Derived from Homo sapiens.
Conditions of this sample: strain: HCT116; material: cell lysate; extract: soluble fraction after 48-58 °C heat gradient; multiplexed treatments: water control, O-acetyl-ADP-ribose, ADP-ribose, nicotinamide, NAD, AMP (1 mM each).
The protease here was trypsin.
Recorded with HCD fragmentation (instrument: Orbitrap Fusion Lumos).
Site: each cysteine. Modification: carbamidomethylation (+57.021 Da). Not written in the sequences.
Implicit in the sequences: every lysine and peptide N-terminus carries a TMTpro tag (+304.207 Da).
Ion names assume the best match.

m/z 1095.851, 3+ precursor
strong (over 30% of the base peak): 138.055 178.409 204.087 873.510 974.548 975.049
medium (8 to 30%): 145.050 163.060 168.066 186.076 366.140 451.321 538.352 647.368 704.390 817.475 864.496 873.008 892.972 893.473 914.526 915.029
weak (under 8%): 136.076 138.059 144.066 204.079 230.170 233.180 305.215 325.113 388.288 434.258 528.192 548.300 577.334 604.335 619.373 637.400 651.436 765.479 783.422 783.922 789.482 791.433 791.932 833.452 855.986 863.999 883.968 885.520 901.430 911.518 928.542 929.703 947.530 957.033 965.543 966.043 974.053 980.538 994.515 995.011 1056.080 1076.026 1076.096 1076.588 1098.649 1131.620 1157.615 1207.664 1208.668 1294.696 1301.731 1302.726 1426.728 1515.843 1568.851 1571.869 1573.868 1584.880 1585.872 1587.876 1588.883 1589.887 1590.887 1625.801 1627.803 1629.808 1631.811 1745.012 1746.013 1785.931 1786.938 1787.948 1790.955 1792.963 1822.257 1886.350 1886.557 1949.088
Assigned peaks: 136.076 immonium Y, 138.055 HexNAc fragment, 144.066 HexNAc fragment, 168.066 HexNAc-2H2O, 186.076 HexNAc-H2O, 204.087 HexNAc, 305.215 intact tag, 366.140 HexHexNAc, 434.258 b1, 451.321 y1, 528.192 Hex2HexNAc, 538.352 y2, 548.300 b2, 619.373 a3, 647.368 b3, 651.436 y3, 704.390 b4, 765.479 y4, 789.482 a5, 817.475 b5, 873.008 Y0++, 873.510 Y0++ M+1, 911.518 y5-NH3, 928.542 y5, 974.548 Y1++, 975.049 Y1++ M+1, 980.538 b6, 1076.096 Y2++, 1098.649 y7, 1207.664 b8, 1208.668 b8 M+1, 1294.696 b9, 1745.012 Y0, 1746.013 Y0 M+1
Match: ENVGIYN[Glycan:HexNAc2Hex7]LSK
Confidence: probable
Calculated monoisotopic mass: 3284.5301 Da
Cleavages seen: 9 of 9
Measured neutral mass: 3284.531 Da